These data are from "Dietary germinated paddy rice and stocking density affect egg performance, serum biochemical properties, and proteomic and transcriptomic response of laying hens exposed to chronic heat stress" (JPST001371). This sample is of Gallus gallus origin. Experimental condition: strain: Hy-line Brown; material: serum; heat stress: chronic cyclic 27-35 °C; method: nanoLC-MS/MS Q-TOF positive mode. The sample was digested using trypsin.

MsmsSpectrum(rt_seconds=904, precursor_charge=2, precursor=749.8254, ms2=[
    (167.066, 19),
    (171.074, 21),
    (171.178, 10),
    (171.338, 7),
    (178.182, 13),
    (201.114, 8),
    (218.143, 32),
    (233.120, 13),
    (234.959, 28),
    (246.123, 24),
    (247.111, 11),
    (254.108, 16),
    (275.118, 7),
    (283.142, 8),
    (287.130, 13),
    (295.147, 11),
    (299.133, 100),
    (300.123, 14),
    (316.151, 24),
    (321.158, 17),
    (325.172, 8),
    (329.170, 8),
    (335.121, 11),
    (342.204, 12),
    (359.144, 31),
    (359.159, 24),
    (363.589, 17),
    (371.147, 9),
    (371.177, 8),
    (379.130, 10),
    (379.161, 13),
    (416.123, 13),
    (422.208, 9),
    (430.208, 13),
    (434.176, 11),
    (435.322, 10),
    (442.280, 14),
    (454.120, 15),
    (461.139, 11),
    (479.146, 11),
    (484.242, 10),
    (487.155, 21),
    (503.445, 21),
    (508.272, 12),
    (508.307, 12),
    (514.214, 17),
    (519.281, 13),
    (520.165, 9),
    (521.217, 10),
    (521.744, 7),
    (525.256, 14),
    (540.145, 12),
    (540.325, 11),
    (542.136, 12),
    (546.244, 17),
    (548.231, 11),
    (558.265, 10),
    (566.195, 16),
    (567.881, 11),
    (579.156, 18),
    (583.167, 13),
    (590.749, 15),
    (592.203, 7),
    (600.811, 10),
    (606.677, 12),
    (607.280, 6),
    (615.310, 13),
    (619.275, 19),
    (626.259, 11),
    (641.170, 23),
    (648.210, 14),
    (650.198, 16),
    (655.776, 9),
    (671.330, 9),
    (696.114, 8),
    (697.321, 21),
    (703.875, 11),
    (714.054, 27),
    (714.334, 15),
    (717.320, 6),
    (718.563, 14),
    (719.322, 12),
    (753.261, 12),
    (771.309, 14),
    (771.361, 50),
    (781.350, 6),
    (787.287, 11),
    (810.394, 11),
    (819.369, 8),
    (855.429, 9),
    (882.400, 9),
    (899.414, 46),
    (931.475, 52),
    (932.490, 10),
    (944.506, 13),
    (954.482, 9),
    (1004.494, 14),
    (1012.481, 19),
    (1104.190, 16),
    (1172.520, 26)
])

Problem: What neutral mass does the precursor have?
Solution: Evaluating 2 × (m/z − 1.00728) gives 1497.636 Da.

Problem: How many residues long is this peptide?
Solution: Peptide length = 11 residues.

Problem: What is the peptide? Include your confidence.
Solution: YYC[Carbamidomethyl]LQGTQFYR
How sure: very high
Also possible: none

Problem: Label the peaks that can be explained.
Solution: 287.130 int. QGT; 299.133 a2; 487.155 b3; 697.321 y5-NH3; 714.334 y5; 771.361 y6; 882.400 y7-NH3; 899.414 y7; 1012.481 y8; 1172.520 y9

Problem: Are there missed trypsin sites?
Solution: Missed sites: 0.

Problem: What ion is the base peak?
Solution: m/z: 299.133 | Ion: a2 | Description: the first 2 residues (YY), charge 1+, minus CO

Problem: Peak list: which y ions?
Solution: y5, y6, y7, y8 and y9.